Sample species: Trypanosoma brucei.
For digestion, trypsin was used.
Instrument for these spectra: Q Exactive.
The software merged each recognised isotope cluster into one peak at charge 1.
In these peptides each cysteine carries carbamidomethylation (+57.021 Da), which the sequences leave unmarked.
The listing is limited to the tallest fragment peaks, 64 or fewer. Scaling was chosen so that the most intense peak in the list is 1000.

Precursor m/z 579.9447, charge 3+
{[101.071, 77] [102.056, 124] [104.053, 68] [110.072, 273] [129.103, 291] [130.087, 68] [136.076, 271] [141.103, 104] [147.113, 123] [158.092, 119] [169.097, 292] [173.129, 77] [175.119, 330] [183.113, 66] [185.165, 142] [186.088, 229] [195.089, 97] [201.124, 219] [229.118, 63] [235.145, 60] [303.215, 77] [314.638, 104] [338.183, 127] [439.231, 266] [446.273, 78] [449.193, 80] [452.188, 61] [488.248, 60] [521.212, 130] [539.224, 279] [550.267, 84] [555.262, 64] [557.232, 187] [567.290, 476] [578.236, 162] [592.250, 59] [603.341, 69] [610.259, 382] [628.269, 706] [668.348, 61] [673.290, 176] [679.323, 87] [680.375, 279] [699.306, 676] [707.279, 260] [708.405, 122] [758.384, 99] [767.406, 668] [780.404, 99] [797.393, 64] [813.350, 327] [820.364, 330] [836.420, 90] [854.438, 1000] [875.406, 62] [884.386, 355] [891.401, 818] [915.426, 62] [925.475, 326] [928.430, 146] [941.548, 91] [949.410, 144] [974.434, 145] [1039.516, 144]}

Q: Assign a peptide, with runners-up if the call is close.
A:
  HGSTSSAANASSLQTYR [99%]

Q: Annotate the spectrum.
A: 175.119 y(1)+; 338.183 y(2)+; 439.231 y(3)+; 567.290 y(4)+; 680.375 y(5)+; 767.406 y(6)+; 854.438 y(7)+; 925.475 y(8)+; 1039.516 y(9)+; 195.089 b(2)+; 557.232 b(6)+; 628.269 b(7)+; 314.638 b(7)++; 699.306 b(8)+; 813.350 b(9)+; 884.386 b(10)+; 158.092 y(1)-NH3+; 550.267 y(4)-NH3+; 836.420 y(7)-H2O+; 452.188 b(5)-H2O+; 539.224 b(6)-H2O+; 610.259 b(7)-H2O+; 521.212 b(12)-NH3++; 173.129 internal SL-CO; 183.113 internal SL-H2O; 186.088 internal AN; 201.124 internal SL; 101.071 Imm-Q; 110.072 Imm-H; 136.076 Imm-Y